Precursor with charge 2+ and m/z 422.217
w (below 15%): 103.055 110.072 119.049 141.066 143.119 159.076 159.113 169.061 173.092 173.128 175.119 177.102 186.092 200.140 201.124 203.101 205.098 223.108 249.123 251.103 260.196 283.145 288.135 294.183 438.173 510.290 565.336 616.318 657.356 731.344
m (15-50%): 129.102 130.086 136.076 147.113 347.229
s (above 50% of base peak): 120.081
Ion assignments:
147.113: y1
260.196: y2
347.229: y3
510.290: y4
657.356: y5
129.102: y1-H2O
130.086: y1-NH3
169.061: b2-H2O
159.076: a2
173.128: internal SL-CO
177.102: internal GF-CO
201.124: internal SL
205.098: internal GF
223.108: internal YS-CO
251.103: internal YS
120.081: Imm-F
136.076: Imm-Y
Leading candidate: EGFYSLK (99%)
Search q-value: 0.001
Order not fixed by the main ion series: E1-G2

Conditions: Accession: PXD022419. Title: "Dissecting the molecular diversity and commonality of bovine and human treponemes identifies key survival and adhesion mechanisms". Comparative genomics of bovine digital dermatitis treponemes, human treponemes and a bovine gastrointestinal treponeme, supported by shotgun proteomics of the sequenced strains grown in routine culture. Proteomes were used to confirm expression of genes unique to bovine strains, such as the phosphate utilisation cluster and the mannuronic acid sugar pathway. The sample: organism: Treponema pedis; material: cell pellet. The proteins were cleaved with trypsin. Measurements were performed with Q Exactive as the instrument.